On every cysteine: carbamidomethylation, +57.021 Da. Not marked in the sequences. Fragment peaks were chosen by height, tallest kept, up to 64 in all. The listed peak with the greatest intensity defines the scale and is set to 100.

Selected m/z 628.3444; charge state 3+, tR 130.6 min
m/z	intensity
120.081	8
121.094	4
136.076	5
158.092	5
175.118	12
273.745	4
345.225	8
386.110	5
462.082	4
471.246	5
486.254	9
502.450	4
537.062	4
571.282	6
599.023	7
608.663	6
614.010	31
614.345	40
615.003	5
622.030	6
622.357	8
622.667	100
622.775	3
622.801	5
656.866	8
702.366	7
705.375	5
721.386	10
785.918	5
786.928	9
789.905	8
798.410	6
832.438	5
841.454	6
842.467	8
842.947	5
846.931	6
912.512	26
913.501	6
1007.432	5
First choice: (+43.01)-RLEEMLRPLVEEGLR
Chance of being right: 0.80
Observed mass: 1882.011 Da
Matched peaks:
120.081	8	none
121.094	4	none
136.076	5	none
158.092	5	y1-NH3
175.118	12	y1
273.745	4	none
345.225	8	y3
386.110	5	none
462.082	4	none
471.246	5	internal-LVEE
486.254	9	b7²⁺
502.450	4	none
537.062	4	none
571.282	6	b4
599.023	7	none
608.663	6	none
614.010	31	none
614.345	40	none
615.003	5	none
622.030	6	none
622.357	8	none
622.667	100	prec-NH3³⁺
622.775	3	none
622.801	5	none
656.866	8	y11²⁺
702.366	7	y6
705.375	5	b11²⁺
721.386	10	y12²⁺
785.918	5	y13²⁺
786.928	9	none
789.905	8	b13-NH3²⁺
798.410	6	b13²⁺
832.438	5	none
841.454	6	none
842.467	8	y14²⁺
842.947	5	none
846.931	6	none
912.512	26	y8
913.501	6	none
1007.432	5	none

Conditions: The sample analysed here came from Homo sapiens. The study compares the secreted proteome of human bone marrow mesenchymal stromal cells with that of leukocyte- and platelet-rich fibrin, an established growth-factor therapy, in the context of wound healing and regeneration. Conditioned media from three donors per group were analysed by label-free quantitative proteomics, with an additional pooled sample per group. The digestion used trypsin. Acquisition: HCD on LTQ Orbitrap Elite.